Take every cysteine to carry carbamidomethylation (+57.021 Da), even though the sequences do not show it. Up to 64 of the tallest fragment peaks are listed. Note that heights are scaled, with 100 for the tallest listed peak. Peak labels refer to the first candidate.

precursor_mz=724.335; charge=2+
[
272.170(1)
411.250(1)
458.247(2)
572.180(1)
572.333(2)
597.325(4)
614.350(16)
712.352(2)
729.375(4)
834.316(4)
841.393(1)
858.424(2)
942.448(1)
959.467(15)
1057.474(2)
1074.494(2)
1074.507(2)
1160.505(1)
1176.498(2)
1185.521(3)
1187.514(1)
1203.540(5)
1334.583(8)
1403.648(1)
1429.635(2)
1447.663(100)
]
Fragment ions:
y2 272.170
y4 614.350
y5 729.375
y6 858.424
y7 959.467
y8 1074.494
y9 1203.540
y10 1334.583
b7 834.316
b9 1176.498
y3-NH3 411.250
y4-NH3 597.325
y5-NH3 712.352
y6-NH3 841.393
y7-NH3 942.448
y8-NH3 1057.474
y9-H2O 1185.521
precursor 1447.663
Call: LMEDTEDWRPR
Est. probability: 99%
Runners-up: -
Molecular formula: C61H94N18O21S
Bonds covered: 8 of 10
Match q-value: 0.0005
From protein: PDZ and LIM domain protein 7 (Pdlim7, Q3TJD7)
Taxon: Mus musculus
Precursor neutral mass: 1446.655 Da

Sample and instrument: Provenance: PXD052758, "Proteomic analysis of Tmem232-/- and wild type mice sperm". The specimen is from Mus musculus. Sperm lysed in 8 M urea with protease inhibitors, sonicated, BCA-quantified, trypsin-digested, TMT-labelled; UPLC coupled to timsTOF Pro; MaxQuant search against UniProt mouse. Sample conditions: material: sperm from caudal epididymis; time: 8 weeks old; multiplexed genotypes: Tmem232 knockout and wild type. Digestion: trypsin. Acquisition instrument: timsTOF Pro. The peak lists were processed by MaxQuant, which moves fragments of known charge to their 1+ m/z.